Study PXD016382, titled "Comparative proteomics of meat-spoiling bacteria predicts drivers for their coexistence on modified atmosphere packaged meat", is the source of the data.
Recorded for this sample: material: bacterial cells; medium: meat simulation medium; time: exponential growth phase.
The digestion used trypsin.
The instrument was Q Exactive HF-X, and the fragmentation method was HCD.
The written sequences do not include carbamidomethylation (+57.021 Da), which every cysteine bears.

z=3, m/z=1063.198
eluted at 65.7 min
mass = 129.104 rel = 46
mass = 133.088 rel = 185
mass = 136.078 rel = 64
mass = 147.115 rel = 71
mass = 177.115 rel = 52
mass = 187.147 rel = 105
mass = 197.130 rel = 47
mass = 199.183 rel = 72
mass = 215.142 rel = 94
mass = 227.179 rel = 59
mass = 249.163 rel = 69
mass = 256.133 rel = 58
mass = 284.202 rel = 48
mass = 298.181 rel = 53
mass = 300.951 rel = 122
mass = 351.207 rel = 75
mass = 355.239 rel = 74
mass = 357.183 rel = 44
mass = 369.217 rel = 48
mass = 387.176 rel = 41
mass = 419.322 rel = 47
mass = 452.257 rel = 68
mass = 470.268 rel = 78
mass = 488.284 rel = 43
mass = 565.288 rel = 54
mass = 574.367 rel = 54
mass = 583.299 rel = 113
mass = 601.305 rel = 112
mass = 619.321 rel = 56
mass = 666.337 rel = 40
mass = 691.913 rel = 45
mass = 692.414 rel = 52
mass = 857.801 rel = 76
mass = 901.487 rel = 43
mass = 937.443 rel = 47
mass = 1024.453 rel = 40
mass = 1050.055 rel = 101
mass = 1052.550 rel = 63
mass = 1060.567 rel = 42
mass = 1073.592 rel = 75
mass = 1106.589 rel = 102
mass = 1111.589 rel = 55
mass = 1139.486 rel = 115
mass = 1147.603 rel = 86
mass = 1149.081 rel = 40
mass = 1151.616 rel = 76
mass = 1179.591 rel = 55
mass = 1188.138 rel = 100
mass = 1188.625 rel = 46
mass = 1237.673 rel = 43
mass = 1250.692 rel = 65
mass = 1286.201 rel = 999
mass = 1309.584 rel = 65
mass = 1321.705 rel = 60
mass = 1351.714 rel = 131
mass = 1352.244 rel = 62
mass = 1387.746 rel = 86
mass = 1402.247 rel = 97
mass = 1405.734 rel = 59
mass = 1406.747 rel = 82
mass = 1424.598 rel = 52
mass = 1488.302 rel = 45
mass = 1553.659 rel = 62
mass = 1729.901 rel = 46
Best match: LYEDLVSKYPIISIEDGLDENDWEGFK
Confidence in the match: high
Other contenders: none
Mods: none
Monoisotopic mass: 3186.5285 Da
Share of listed intensity explained: 15%
Backbone bonds with an ion: 10 of 26
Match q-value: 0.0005
From protein: Enolase (eno, A0A2R7ZY60)
Species: Carnobacterium divergens
Observed mass: 3186.572 Da
Fragment annotation: 147.115: y1 +K, 351.207: y3 +GF, 666.337: y5 +WE, 1024.453: y8 +END, 1139.486: y9 +D, 1309.584: y11 +GL, 1424.598: y12 +D, 1553.659: y13 +E, 1111.589: b9, 1321.705: b11 +PI, 129.104: y1-H2O, 249.163: a2, 136.078: imm. Y